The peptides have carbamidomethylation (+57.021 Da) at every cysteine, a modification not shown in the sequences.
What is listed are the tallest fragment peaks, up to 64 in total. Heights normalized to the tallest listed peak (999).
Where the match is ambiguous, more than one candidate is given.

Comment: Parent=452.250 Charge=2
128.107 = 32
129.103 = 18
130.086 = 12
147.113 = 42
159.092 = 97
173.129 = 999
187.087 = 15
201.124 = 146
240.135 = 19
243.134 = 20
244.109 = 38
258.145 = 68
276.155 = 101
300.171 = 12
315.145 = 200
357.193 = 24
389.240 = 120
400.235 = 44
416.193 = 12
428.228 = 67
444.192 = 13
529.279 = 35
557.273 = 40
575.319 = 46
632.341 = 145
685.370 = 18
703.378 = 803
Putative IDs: {"SIAGWLEK": 0.99}
Backbone bonds with an ion: 6 of 7 | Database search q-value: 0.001 | Protein match: Pseudouridylate synthase 1 homolog (LOC113501703, A0A7E5WEX5) | Location: 397-404 | Taxon: Trichoplusia ni | Precursor neutral mass: 902.485 Da
Annotation:
129.103,y1-H2O
130.086,y1-NH3
147.113,y1
159.092,immonium W
173.129,a2
201.124,b2
243.134,int LE
244.109,int GW
258.145,y2-H2O
276.155,y2
300.171,int WL
315.145,int AGW
357.193,int GWL
389.240,y3
428.228,int IAGW
575.319,y4
632.341,y5
685.370,y6-H2O
703.378,y6

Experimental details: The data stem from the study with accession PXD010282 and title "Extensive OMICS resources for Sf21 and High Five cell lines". Species in the dataset: Spodoptera frugiperda and Trichoplusia ni. The sample: strain: High Five; material: cells; extract: tryptic peptides, high pH reversed-phase prefractionated; method: MaxQuant Andromeda peak list, HCD FTMS. The proteins underwent trypsin digestion. The peak lists were processed by MaxQuant, which moves fragments of known charge to their 1+ m/z.